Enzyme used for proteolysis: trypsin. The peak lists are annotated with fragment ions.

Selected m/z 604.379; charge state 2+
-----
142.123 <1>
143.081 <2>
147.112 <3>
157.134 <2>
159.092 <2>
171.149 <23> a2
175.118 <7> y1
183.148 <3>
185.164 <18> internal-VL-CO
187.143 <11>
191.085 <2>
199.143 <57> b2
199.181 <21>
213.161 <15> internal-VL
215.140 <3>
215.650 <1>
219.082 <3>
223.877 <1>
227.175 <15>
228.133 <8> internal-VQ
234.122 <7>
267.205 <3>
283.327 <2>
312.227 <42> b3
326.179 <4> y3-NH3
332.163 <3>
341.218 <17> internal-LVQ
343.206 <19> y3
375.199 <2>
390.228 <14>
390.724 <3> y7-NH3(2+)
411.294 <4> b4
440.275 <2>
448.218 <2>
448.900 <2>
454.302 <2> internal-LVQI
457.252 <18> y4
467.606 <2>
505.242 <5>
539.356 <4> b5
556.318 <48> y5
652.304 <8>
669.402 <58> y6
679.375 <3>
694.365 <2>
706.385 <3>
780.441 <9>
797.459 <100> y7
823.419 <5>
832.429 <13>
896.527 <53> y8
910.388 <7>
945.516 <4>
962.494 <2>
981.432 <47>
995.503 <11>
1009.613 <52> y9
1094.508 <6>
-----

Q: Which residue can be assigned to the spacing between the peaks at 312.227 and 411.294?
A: Spacing 99.067 -> valine (V), residue mass 99.068.

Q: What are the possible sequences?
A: VVLVQIVNPAR
Match confidence: confident, 99%
Close rivals: none
Probable second peptide in the scan: ILAEEFGWDK/2 at m/z 604.30, with 147.112 = y1, 227.175 = b2, 448.218 = y3, 505.242 = y4, 652.304 = y5, 910.388 = y7, 981.432 = y8, 1094.508 = y9